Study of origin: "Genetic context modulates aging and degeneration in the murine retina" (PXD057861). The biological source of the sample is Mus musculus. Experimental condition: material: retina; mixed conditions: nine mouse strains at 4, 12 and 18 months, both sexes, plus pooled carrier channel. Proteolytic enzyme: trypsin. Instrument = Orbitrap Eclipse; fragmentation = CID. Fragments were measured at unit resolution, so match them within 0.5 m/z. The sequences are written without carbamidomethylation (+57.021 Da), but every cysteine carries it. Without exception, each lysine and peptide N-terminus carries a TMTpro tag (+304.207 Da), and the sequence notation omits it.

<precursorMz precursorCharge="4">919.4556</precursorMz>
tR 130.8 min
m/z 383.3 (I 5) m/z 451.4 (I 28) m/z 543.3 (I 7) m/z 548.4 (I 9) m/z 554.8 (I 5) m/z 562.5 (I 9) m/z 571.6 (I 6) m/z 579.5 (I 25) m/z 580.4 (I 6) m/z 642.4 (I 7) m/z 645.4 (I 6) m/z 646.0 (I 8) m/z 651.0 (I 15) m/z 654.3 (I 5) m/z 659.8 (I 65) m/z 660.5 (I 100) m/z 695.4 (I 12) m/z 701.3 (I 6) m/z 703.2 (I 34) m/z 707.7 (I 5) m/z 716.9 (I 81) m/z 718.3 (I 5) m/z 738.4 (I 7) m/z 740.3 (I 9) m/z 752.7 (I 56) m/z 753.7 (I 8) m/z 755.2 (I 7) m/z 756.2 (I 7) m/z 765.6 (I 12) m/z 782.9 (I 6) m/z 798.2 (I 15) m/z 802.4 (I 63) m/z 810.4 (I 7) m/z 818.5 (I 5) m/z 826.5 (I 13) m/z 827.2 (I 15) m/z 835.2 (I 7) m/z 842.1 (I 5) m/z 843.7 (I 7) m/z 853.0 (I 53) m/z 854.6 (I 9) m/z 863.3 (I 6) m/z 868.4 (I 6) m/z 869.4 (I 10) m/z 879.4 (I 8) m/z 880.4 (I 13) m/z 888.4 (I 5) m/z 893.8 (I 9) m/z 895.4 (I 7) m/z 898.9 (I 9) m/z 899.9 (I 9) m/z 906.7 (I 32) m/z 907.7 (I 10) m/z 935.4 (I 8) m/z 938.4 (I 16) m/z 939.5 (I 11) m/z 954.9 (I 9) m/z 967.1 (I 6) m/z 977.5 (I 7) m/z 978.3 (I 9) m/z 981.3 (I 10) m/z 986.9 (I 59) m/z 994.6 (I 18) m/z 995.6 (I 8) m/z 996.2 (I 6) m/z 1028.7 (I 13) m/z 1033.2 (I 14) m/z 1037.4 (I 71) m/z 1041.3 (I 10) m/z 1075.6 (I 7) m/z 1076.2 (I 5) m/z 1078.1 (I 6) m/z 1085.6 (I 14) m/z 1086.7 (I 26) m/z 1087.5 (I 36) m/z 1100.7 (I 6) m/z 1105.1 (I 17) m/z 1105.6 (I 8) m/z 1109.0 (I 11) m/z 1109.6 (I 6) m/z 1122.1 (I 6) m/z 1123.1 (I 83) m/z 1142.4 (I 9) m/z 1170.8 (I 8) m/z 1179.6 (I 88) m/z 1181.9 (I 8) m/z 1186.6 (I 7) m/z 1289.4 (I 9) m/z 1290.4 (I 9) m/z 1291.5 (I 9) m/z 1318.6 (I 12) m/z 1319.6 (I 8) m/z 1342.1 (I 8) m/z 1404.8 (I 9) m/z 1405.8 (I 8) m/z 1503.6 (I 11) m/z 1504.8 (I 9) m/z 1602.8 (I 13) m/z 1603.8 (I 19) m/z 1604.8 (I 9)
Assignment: QYVDQFGFDVVTCCGYLPQVNDWQK (confident)
Modifications: only the fixed ones; Formula: C154[13C]14H246N36[15N]4O48S2; Calculated mass: 3673.7831 Da; Mass error: +2.8 ppm; Intensity explained: 33%; Bonds covered: 17 of 24; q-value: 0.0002; Species: Mus musculus; Order not fixed by the main ion series: Q1-V3, G7-D9, Y16-L17, P18-V20
Identified fragments: 451.4 [y1], 579.5 [y2], 765.6 [y3], 383.3 [y3++], 880.4 [y4], 994.6 [y5], 659.8 [y8++], 798.2 [y10++], 826.5 [y11++], 906.7 [y12++], 986.9 [y13++], 1037.4 [y14++], 1086.7 [y15++], 695.4 [b3], 810.4 [b4], 938.4 [b5], 1085.6 [b6], 1404.8 [b9], 1503.6 [b10], 1602.8 [b11], 1041.3 [b15++], 1075.6 [y6-H2O], 1603.8 [b24-H2O++], 580.4 [y2 M+1], 939.5 [b5 M+1], 995.6 [y5 M+1], 1405.8 [b9 M+1], 1504.8 [b10 M+1]